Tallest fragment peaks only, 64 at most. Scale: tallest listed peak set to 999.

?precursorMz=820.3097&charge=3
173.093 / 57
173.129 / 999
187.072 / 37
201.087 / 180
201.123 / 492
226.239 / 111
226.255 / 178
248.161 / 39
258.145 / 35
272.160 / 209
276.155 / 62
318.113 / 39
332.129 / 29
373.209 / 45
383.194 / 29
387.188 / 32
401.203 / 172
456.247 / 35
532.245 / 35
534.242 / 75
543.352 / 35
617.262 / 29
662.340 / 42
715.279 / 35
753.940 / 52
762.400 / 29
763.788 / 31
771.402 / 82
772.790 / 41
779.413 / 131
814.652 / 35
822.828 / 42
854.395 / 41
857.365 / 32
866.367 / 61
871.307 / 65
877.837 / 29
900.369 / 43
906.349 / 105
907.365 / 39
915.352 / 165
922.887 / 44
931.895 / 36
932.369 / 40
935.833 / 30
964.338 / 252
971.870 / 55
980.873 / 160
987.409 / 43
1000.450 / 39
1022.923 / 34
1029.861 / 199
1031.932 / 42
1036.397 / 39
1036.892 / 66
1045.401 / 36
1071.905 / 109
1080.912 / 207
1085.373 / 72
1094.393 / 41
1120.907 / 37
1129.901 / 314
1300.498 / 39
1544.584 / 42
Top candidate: SIAEMGEVDEDS(+79.97)ESS(+79.97)AKEEEK - more likely than not or SIAEMGEVDEDSES(+79.97)S(+79.97)AKEEEK - less likely or SIAEMGEVDEDS(+79.97)ES(+79.97)SAKEEEK - less likely
Peak labels for the leading candidate:
173.093: internal AE-28
173.129: a2
187.072: internal GE
201.087: internal AE
201.123: b2
258.145: y2-18
272.160: b3
276.155: y2
318.113: internal EMG
332.129: internal AEM
373.209: a4
383.194: b4-18
387.188: y3-18
401.203: b4
532.245: b5
534.242: y4
662.340: y5
715.279: y12-98^2
772.790: y13-98^2
871.307: y14^2
900.369: y7
915.352: y16-98^2
935.833: y15^2
964.338: y16^2
980.873: y17-98^2
987.409: y8
1029.861: y17^2
1045.401: y18-98^2
1080.912: y19-98^2
1085.373: y18-18^2
1094.393: y18^2
1120.907: y19-18^2
1129.901: y19^2
1300.498: y11-98

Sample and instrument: Source species: Arabidopsis thaliana. Sample details: strain: Col-0; genotype: wild type; material: root; treatment: abscisic acid (ABA); dose: 50 µM; time: 0 min; extract: phosphopeptide enrichment (HAMMOC). Protease used: trypsin. MS instrument: Q Exactive | fragmentation: HCD.